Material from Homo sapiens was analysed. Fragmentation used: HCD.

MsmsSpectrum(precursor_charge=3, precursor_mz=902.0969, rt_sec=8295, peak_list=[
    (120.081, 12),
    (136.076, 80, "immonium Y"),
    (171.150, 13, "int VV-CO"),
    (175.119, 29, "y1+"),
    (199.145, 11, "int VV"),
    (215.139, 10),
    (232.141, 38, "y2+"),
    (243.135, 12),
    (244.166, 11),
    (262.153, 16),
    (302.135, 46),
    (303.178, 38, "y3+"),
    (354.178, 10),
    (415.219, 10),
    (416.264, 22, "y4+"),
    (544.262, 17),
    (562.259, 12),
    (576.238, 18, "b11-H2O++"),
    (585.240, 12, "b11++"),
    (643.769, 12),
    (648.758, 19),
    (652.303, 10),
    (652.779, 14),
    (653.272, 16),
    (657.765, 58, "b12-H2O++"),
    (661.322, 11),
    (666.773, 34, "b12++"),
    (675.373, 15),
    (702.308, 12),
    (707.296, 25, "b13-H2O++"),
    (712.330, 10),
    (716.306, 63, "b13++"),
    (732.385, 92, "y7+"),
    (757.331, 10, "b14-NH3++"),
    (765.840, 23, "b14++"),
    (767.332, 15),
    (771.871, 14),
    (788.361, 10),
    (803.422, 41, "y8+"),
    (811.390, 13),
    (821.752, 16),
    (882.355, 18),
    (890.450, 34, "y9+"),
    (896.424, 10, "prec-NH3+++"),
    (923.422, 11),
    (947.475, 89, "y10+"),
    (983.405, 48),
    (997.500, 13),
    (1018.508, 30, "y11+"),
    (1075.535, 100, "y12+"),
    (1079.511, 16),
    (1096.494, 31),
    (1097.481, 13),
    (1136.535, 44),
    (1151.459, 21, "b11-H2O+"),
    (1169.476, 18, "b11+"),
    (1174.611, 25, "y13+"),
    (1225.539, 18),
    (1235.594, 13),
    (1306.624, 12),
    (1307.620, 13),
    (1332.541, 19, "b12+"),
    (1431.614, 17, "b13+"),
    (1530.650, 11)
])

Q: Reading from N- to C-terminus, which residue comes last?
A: R (arginine).

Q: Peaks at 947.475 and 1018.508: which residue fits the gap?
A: A residue mass of 71.037, that of alanine (A), matches the observed gap of 71.033.

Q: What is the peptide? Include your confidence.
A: SAGSESRDEYSYVVVGAGSAGC(cam)VLAGR
Estimated confidence: almost certain

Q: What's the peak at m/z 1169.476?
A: m/z 1169.476 is due to b11+, that is, the first 11 residues (SAGSESRDEYS), charge 1+.

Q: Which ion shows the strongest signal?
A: That peak, m/z 1075.535, is y12+: the last 12 residues (GAGSAGCVLAGR), charge 1+.

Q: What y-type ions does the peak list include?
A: y1, y2, y3, y4, y7, y8, y9, y10, y11, y12 and y13.